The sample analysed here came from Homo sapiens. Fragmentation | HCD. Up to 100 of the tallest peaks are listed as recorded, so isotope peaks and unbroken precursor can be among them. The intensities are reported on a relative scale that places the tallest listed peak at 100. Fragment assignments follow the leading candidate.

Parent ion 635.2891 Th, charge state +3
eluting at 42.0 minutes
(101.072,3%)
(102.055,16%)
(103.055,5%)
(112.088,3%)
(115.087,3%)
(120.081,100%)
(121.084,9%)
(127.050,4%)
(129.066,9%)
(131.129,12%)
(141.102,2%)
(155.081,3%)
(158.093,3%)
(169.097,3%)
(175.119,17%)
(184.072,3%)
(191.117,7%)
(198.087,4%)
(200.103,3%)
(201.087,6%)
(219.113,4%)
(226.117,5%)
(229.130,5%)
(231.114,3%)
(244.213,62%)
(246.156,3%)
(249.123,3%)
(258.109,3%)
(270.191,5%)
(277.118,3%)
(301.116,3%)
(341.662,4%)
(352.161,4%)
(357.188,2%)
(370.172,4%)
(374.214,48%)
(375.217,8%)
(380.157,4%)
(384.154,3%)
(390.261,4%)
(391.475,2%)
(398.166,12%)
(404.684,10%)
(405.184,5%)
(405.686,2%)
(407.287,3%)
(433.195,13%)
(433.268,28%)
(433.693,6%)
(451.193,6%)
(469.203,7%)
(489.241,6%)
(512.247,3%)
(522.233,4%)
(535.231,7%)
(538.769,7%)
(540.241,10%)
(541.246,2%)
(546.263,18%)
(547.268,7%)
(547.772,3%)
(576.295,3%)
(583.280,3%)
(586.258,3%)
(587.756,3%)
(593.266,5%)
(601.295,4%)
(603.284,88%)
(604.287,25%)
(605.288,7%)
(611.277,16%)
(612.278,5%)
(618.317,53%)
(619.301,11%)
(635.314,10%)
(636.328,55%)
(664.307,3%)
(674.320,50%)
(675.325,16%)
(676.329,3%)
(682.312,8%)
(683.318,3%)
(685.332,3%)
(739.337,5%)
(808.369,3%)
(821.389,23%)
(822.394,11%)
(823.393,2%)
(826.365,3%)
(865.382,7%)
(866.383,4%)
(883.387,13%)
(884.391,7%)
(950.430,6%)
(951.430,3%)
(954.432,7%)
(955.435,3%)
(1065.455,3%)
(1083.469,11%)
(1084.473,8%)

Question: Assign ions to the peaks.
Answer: y1 +R (175.119) | y2 +A (246.156) | y4 +GA (374.214) | y5 +D (489.241) | y6 +G (546.263) | y7 +G (603.284) | y8 +A (674.320) | y9 +F (821.389) | y10 +E (950.430) | b2 +AP (169.097) | b3 +G (226.117) | b6 +AGD (469.203) | b7 +A (540.241) | b8 +A (611.277) | b9 +A (682.312) | b10 +G (739.337) | b11 +S (826.365) | b12 +G (883.387) | b13 +A (954.432) | b14 +E (1083.469) | y1-17 (158.093) | y2-17 (229.130) | y4-17 (357.188) | y7-17 (586.258) | b6-18 (451.193) | b7-18 (522.233) | b8-18 (593.266) | b9-18 (664.307) | b12-18 (865.382) | b14-18 (1065.455) | a2 (141.102) | a7 (512.247) | a8 (583.280) | int. GA-28 (101.072) | int. GA (129.066) | int. PG (155.081) | int. FA-28 (191.117) | int. AAG (200.103) | int. AE (201.087) | int. FA (219.113) | int. EF-28 (249.123) | int. DAA (258.109) | int. EF (277.118) | int. GAGD (301.116) | int. PGAGD (398.166) | imm. E (102.055) | imm. R-17 (112.088) | imm. F (120.081) | imm. F iso1 (121.084) | y4 iso1 (375.217) | b7 iso1 (541.246) | y6 iso1 (547.268) | y7 iso1 (604.287) | y7 iso2 (605.288) | b8 iso1 (612.278) | y8 iso1 (675.325) | y8 iso2 (676.329) | b9 iso1 (683.318) | y9 iso1 (822.394) | y9 iso2 (823.393) | b12-18 iso1 (866.383) | b12 iso1 (884.391) | y10 iso1 (951.430) | b13 iso1 (955.435) | b14 iso1 (1084.473)

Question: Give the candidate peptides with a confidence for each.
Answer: APGAGDAAAGSGAEFAGGDGAAR (confidence 0.98)

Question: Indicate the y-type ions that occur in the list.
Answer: y1, y2, y4, y5, y6, y7, y8, y9 and y10.